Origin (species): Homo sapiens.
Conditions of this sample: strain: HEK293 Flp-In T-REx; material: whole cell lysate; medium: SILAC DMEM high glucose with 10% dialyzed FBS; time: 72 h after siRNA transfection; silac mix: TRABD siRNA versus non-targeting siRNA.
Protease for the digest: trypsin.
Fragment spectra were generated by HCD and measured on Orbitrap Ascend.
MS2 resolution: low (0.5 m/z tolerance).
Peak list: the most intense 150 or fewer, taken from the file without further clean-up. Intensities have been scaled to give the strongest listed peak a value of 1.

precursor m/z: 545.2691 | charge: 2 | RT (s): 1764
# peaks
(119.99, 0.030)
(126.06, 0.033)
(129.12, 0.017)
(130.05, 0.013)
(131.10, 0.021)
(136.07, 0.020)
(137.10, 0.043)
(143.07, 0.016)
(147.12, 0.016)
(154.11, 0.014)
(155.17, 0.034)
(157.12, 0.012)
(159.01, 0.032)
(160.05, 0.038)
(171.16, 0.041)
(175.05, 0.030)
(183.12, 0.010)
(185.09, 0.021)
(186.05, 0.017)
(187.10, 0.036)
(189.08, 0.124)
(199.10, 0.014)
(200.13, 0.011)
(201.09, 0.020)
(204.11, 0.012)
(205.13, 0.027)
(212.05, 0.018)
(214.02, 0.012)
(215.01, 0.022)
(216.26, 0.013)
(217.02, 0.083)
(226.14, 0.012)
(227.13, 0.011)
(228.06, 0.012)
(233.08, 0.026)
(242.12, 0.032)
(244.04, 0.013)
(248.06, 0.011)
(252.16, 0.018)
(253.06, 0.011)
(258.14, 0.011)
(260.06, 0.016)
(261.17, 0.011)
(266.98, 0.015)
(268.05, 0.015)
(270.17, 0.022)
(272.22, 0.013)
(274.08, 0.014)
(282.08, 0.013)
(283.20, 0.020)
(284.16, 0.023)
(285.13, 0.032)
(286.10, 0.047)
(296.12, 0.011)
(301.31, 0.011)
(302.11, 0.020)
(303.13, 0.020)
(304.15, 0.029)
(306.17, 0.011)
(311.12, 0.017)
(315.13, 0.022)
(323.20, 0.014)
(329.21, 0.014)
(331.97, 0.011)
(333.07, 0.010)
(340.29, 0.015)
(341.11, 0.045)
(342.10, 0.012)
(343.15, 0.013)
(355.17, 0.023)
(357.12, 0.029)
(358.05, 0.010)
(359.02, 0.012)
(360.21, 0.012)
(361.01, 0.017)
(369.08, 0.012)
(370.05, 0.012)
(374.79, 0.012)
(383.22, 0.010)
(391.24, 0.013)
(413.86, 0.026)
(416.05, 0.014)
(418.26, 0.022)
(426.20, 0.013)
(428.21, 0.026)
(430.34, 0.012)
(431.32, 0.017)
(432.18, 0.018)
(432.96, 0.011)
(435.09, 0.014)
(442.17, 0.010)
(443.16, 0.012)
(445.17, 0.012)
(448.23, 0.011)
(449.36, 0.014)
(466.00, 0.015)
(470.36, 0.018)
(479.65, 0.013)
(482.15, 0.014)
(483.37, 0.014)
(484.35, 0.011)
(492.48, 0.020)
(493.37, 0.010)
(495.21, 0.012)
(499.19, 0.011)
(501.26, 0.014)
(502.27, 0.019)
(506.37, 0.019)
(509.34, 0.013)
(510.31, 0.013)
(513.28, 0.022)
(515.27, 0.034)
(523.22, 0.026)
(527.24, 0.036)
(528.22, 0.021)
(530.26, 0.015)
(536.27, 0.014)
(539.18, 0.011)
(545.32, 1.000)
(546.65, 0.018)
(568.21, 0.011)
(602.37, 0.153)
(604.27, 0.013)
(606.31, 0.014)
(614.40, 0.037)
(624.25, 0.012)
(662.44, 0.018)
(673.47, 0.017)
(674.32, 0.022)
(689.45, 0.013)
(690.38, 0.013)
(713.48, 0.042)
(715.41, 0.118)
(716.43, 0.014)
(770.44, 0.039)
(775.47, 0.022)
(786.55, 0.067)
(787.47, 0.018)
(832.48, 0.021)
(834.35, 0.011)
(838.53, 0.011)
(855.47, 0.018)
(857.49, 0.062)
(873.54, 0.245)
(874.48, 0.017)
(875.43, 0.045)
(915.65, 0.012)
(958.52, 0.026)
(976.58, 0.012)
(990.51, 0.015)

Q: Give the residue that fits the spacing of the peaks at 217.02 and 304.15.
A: The spacing comes out at 87.13. That corresponds to serine (S), residue mass 87.03.

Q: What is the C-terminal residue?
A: Lysine (K)

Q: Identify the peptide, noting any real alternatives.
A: SESALSC(+57.02)LSK(+8.01)
Probability correct: 0.99
Lower-ranked matches: nothing close

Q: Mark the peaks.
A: 137.10 [y1-H2O] | 155.17 [y1] | 189.08 [a2] | 199.10 [b2-H2O] | 217.02 [b2] | 242.12 [y2] | 286.10 [b3-H2O] | 304.15 [b3] | 355.17 [y3] | 357.12 [b4-H2O] | 515.27 [y4] | 602.37 [y5] | 715.41 [y6] | 716.43 [y6 M+1] | 786.55 [y7] | 787.47 [y7 M+1] | 855.47 [y8-H2O] | 873.54 [y8] | 874.48 [y8 M+1]

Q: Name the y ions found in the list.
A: y1, y2, y3, y4, y5, y6, y7 and y8.

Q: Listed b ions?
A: b2 and b3.

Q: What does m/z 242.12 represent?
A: m/z 242.12, ion y2, the last 2 residues (SK), charge 1+.